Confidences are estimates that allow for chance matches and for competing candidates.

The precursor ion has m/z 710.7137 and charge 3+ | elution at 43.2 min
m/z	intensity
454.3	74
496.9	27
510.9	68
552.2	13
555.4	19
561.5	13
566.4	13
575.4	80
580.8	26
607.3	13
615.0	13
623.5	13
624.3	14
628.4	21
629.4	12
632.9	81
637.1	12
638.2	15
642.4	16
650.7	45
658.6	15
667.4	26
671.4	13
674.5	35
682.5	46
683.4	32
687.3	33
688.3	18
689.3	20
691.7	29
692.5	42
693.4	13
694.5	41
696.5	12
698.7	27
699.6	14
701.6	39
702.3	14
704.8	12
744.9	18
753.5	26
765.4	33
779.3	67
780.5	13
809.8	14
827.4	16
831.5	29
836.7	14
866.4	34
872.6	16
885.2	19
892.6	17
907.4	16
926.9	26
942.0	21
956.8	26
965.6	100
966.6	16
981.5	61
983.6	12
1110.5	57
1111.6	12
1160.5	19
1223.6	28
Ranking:
#1 SLGERVHQLEDTASIFSLK (99%)
Mods: none | Formula: C93H152N26O31 | Calculated mass: 2129.1117 Da | Error: +3.6 ppm | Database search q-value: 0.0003 | Neutral mass: 2129.119 Da | Order not shown by the fragments: S1-L2, G3-E4, R5-V6, I15-F16, S17-K19
Ions assigned: 965.6 (y17++) | 632.9 (b11++) | 575.4 (b10++) | 454.3 (b8++) | 510.9 (b9++) | 779.3 (b7) | 981.5 (y9) | 1110.5 (y10) | 694.5 (y6) | 866.4 (y8) | 765.4 (y7) | 1223.6 (y11) | 926.9 (b17-H2O++) | 753.5 (b14-H2O++) | 744.9 (y13++) | 892.6 (b16++) | 907.4 (b8) | 872.6 (y15++) | 809.8 (b15-H2O++) | 566.4 (b10-H2O++) | 780.5 (b7 iso1) | 607.3 (y5) | 983.6 (b18-H2O++) | 704.8 (p-H2O+++) | 1111.6 (y10 iso1)

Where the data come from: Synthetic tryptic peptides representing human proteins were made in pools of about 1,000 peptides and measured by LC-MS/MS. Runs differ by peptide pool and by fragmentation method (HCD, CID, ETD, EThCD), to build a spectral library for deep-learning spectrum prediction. The sample: run type: standard; material: synthetic tryptic peptide pool. Run on Orbitrap Fusion ETD, fragmented with CID. Fragment tolerance: 0.5 m/z. Material: synthetic peptides.